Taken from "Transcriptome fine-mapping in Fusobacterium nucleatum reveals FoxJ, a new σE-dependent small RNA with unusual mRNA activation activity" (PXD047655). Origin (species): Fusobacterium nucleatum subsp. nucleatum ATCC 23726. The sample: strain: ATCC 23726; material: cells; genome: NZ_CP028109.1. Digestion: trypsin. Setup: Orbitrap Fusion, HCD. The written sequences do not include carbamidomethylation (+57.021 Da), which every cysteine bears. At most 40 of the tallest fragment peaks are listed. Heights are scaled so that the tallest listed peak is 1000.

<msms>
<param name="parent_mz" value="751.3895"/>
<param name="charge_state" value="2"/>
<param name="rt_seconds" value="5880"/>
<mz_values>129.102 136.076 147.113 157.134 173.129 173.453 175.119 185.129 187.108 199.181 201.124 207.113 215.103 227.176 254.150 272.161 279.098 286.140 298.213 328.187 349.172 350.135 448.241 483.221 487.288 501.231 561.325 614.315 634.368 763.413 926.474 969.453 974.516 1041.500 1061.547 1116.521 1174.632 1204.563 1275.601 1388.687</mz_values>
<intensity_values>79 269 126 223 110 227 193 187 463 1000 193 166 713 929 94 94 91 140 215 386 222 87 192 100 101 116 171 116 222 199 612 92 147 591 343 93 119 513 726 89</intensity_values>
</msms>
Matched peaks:
- imm. Y, 136.08
- internal LA-CO, 157.13
- y1, 175.12
- internal LA, 185.13
- a2, 199.18
- b2, 227.18
- internal YD, 279.10
- b3, 298.21
- internal AYD, 350.14
- y5, 634.37
- y6, 763.41
- y7, 926.47
- y8, 1041.50
- y9, 1204.56
- y10, 1275.60
- y11, 1388.69
Shortlist:
* ILAYDYENFVVR (confidence 0.99)
Matched intensity: 57%
Backbone bonds with an ion: 8 of 11
Precursor neutral mass: 1500.764 Da
Residues whose order the peaks leave open: N8-V11
Apparently also in the isolation window: DVLLSGGDALLVSDK, charge 2, m/z 751.41; its peaks: y1 147.11, b2 215.10, b3 328.19, y3 349.17, y4 448.24, y5 561.33, y10 974.52, y11 1061.55, y12 1174.63